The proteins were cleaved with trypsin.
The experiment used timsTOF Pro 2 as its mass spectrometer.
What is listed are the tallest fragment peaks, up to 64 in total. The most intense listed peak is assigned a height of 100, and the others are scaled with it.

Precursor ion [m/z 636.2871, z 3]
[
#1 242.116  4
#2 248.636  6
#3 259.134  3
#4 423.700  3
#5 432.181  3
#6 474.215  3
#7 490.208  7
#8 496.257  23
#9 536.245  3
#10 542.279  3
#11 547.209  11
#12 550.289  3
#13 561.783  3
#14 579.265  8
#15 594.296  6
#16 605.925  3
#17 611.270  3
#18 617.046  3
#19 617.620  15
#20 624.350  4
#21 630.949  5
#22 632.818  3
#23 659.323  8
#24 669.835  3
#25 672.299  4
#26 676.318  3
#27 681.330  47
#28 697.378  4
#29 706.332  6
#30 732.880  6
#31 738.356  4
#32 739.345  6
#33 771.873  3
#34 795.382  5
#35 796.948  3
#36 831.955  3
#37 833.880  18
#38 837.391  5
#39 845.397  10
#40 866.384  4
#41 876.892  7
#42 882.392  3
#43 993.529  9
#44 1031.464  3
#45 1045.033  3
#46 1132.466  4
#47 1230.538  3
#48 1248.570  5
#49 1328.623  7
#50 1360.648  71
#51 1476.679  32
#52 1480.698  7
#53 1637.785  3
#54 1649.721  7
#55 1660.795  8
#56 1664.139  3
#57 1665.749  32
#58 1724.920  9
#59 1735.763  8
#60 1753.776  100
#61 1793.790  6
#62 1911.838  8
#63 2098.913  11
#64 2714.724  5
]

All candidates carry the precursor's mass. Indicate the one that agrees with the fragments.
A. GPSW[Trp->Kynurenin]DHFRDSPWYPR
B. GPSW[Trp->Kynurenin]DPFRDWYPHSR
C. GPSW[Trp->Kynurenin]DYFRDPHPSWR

GPSW[Trp->Kynurenin]DPFRDWYPHSR, choice B.

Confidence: probable
Peaks accounted for: 496.26 [y4], 248.64 [y4^2], 659.32 [y5], 845.40 [y6], 1360.65 [y10], 738.36 [y11^2], 1665.75 [y12], 876.89 [y13^2], 242.12 [b3], 432.18 [b4], 547.21 [b5], 474.22 [b8^2], 1735.76 [y13-17], 1230.54 [b10-18]